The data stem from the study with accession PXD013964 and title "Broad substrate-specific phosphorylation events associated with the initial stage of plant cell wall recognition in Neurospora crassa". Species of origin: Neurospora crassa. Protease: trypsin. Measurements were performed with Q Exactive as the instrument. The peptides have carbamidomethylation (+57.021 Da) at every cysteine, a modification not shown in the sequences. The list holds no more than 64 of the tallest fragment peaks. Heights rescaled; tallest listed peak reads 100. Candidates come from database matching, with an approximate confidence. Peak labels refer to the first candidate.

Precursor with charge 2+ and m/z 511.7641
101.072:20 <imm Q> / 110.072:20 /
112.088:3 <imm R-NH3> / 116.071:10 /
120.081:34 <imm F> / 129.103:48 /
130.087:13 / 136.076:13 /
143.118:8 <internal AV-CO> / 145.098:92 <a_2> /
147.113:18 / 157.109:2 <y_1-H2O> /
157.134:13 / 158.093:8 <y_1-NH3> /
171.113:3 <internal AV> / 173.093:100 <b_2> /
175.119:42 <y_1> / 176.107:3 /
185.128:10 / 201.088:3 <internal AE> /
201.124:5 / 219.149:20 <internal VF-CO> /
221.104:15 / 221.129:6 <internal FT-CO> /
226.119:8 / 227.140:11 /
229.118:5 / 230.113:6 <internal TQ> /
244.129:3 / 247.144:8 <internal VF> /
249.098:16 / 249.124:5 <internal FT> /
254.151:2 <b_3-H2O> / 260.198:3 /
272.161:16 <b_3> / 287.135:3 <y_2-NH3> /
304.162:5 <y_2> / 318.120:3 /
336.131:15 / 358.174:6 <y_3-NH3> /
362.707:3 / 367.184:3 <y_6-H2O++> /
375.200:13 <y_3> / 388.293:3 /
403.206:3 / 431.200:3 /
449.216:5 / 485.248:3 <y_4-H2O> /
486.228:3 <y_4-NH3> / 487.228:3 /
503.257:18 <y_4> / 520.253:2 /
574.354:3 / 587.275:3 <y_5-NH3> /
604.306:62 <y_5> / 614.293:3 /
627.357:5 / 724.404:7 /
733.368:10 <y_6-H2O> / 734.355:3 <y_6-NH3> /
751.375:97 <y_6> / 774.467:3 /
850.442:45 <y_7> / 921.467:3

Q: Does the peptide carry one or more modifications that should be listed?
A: Nope.

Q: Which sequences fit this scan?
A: TAVFTQAER
ID confidence: 0.99

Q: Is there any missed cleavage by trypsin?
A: Missed cleavages: none.

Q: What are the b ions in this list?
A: b2 and b3.

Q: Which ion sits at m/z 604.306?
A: It is y_5 at m/z 604.306: the last 5 residues (TQAER), charge 1+.

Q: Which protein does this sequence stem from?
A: Actin binding protein (NCU10073, Q7S016), residues 332 to 340.